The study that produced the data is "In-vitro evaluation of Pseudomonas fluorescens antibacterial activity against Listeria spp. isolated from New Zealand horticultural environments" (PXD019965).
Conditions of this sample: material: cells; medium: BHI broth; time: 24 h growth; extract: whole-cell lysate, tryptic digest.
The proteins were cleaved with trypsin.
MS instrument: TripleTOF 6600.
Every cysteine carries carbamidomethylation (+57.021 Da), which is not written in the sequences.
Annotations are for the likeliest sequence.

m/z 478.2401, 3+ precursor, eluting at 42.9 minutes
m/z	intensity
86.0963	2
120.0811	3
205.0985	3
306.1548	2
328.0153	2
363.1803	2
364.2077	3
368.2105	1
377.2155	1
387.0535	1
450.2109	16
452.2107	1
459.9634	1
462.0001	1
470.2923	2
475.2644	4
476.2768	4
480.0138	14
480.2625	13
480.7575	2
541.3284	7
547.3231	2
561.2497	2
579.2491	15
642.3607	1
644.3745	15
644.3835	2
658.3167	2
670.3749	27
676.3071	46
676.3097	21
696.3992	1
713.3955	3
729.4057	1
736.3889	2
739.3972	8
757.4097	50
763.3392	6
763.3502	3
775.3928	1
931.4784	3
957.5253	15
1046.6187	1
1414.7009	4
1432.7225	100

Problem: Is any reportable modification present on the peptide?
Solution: No, none.

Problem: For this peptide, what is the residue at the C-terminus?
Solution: Arginine, R.

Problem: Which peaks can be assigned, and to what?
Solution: 306.1548 [y2 +MR], 363.1803 [y3 +G], 450.2109 [y4 +S], 579.2491 [y5 +E], 676.3071 [y6 +P], 763.3392 [y7 +S], 470.2923 [b4], 541.3284 [b5 +A], 670.3749 [b6 +E], 757.4097 [b7 +S], 561.2497 [y5-H2O], 739.3972 [b7-H2O], 86.0963 [L/I immonium]

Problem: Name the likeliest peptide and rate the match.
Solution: KLEVAESPESGMR
Confidence in the match: 99%
Alternative assignments: none close

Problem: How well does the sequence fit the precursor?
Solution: The error is -3.0 ppm relative to the theoretical m/z of 478.2415.

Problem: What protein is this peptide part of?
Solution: DNA topoisomerase 1 (topA, C3K616), residues 581 to 593.

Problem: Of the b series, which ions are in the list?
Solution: b4, b5, b6 and b7.